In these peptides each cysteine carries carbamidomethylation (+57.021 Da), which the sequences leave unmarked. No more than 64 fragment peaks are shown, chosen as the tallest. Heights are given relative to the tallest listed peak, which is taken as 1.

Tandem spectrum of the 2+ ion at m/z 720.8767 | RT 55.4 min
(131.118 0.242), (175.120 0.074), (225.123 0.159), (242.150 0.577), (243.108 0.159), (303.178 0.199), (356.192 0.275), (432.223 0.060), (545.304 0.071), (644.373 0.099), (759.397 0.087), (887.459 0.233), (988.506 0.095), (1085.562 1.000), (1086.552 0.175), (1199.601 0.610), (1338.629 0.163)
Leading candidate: IQNPTQDVLEQR - high
PTMs: none; Formula: C60H101N19O22; Explained intensity: 86%; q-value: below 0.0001; Measured neutral mass: 1439.739 Da
Interpreted peaks: 175.120 is y1, 303.178 is y2, 432.223 is y3, 545.304 is y4, 644.373 is y5, 759.397 is y6, 887.459 is y7, 988.506 is y8, 1085.562 is y9, 1199.601 is y10, 242.150 is b2, 356.192 is b3, 225.123 is b2-17, 243.108 is internal QN

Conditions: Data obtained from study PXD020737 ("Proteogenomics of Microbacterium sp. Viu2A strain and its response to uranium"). Species of origin: Microbacterium sp. Sample conditions: strain: Viu2A. The digesting enzyme was trypsin. Spectra were acquired on Q Exactive HF.